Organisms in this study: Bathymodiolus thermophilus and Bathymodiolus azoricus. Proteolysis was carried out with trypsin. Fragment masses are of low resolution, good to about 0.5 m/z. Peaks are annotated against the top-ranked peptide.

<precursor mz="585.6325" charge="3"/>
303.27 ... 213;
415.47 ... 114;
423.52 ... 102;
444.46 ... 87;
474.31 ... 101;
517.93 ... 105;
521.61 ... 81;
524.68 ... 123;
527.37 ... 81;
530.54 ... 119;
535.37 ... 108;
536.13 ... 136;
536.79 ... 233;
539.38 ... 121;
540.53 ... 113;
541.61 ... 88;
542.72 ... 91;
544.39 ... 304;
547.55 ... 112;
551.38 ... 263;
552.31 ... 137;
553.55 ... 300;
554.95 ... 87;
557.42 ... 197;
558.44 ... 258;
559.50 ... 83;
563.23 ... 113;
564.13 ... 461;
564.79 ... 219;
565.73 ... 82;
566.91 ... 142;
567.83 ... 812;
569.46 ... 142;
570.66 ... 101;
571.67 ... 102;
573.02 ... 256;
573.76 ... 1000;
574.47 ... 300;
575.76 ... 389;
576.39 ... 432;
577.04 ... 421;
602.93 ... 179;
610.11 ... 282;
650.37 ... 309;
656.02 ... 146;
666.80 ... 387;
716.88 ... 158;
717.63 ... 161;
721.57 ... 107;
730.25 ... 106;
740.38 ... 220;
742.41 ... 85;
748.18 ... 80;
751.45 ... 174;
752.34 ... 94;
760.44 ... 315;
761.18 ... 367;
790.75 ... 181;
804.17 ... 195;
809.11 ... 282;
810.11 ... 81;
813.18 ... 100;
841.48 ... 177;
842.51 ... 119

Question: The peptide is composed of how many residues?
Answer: The peptide has 15 residues.

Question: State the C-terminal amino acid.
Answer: It is arginine (R).

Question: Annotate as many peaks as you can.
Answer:
474.31  b8++
517.93  b9++
544.39  b10-H2O++
551.38  y4+
577.04  b4+
602.93  b11++
650.37  y5+
666.80  b12++
740.38  b13++
761.18  b6+

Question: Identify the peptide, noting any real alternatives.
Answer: QREYLADASAVQFTR
Match confidence: secure, 99%

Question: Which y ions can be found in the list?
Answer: y4 and y5.

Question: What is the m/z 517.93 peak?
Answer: The peak at m/z 517.93 belongs to b9++, i.e. the first 9 residues (QREYLADAS), charge 2+.

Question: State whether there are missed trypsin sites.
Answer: Missed cleavages: 1; C-terminal to R2.